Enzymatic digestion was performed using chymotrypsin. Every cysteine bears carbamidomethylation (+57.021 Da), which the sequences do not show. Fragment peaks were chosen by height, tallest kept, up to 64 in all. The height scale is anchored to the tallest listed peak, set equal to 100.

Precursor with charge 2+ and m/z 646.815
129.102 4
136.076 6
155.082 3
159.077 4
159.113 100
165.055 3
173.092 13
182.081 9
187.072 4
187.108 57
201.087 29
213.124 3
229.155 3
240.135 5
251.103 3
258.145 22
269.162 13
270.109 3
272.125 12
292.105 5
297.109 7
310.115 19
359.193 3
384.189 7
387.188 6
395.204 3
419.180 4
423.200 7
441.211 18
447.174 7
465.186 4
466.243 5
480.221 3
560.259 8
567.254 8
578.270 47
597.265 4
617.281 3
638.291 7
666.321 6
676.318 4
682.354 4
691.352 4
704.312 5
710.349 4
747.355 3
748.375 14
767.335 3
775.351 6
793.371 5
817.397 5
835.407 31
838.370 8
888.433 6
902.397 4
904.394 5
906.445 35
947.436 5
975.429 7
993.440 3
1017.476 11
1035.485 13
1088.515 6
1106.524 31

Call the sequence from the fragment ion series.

The precursor has m/z 646.815 and charge 2+, which gives a neutral mass of 1291.615 Da.

y series, read from the C-terminus, starting from water plus a proton (19.018):
y2 269.162: +250.144 = perhaps H + L/I (order unknown)
y3 384.189: +115.027 = D
y4 441.211: +57.022 = G
y5 578.270: +137.059 = H
y6 691.352: +113.082 = L/I
y7 748.375: +57.023 = G
y8 835.407: +87.032 = S
y9 906.445: +71.038 = A
y10 1035.485: +129.040 = E
y11 1106.524: +71.039 = A
From the final y ion to the whole peptide (MH+): 186.10 = perhaps W, or S + V (order unknown)

Take a proton (1.007) as the start and read the b series from the N-terminus:
b2 187.108: +186.101 = perhaps S + V (order unknown)
b3 258.145: +71.037 = A
b4 387.188: +129.043 = E

Sequence with mass gaps: (186.101 Da)AEASGLHGD(250.144 Da). Leu and Ile weigh the same, so both are written L.

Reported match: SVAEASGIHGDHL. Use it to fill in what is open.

SV accounts for the 186.101 gap (calc. 186.100).
HL accounts for the 250.144 gap (calc. 250.143).
Its calculated mass is 1291.616 Da, and the precursor gives 1291.615.

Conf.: secure
What each peak is:
269.162  y2
384.189  y3
441.211  y4
578.270  y5
691.352  y6
748.375  y7
835.407  y8
906.445  y9
1035.485  y10
1106.524  y11
187.108  b2
258.145  b3
387.188  b4
423.200  y4-18
560.259  y5-18
817.397  y8-18
888.433  y9-18
1017.476  y10-18
1088.515  y11-18
240.135  b3-18
159.113  a2
359.193  a4
159.077  AS internal
173.092  AE-28 internal
201.087  AE internal
272.125  AEA internal
310.115  HGD internal
395.204  SGIH internal
447.174  HGDH internal